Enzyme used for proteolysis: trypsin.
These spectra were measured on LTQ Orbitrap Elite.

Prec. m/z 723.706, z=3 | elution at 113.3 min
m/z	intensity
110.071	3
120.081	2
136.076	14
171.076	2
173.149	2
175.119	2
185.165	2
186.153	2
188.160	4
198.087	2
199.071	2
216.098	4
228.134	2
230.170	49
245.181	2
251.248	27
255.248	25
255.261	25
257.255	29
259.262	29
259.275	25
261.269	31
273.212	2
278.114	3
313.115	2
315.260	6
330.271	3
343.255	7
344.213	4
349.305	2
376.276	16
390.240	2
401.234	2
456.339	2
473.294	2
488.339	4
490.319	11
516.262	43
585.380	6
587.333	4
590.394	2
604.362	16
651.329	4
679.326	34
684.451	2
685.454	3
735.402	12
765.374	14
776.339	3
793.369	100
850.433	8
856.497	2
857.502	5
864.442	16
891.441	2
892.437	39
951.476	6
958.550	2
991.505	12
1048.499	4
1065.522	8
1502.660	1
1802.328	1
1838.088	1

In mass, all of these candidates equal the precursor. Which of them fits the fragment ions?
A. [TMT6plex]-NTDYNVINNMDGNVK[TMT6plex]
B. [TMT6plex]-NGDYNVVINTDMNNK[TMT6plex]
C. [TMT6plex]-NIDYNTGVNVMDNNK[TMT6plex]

B
b and y ions that find a matching peak: 2 for A, 14 for B and 5 for C.

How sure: 99%
Interpreted peaks:
  136.08 imm Y
  198.09 int. NT-H2O
  216.10 int. NT
  228.13 int. IN
  230.17 cleaved tag
  278.11 int. YN
  344.21 b1
  376.28 y1
  401.23 b2
  473.29 y2-NH3
  490.32 y2
  516.26 b3
  587.33 y3-NH3
  604.36 y3
  651.33 a4
  679.33 b4
  735.40 y4
  765.37 a5
  776.34 b5-NH3
  793.37 b5
  850.43 y5
  864.44 a6
  892.44 b6
  951.48 y6
  991.51 b7
  1048.50 y7-NH3
  1065.52 y7